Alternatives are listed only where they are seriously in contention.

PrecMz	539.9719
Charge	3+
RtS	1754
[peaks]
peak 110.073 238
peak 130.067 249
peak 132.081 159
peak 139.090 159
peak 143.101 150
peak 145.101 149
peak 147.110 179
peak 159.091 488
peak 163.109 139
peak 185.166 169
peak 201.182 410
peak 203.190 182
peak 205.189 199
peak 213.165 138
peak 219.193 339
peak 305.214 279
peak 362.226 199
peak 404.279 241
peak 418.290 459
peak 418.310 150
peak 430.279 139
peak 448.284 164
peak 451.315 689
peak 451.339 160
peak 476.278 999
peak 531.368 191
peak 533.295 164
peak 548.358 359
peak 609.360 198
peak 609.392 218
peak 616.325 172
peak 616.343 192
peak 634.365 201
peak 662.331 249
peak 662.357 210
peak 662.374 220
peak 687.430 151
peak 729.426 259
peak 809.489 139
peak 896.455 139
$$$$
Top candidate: (itraq8)-GNWFSLSAK(itraq8) - firm, 99%
PTMs: an iTRAQ 8-plex tag on the N-terminus and an iTRAQ 8-plex tag on K9 | Chemical formula: C61[13C]14H116N18[15N]2O19 | Measured neutral mass: 1616.894 Da
Ion assignments: 159.091 [immonium W], 305.214 [cleaved tag], 362.226 [b1], 448.284 [a2], 451.315 [y1], 476.278 [b2], 609.392 [y3], 634.365 [a3], 662.357 [b3], 809.489 [y5], 896.455 [b5]

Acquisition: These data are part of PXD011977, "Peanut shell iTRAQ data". Sample species: Arachis hypogaea. The sample: run type: fraction series; material: shell; extract: high-pH reversed-phase peptide fraction; itraq channels: mixed treatment conditions. enzyme=trypsin. Measurements were performed with TripleTOF 5600 as the instrument.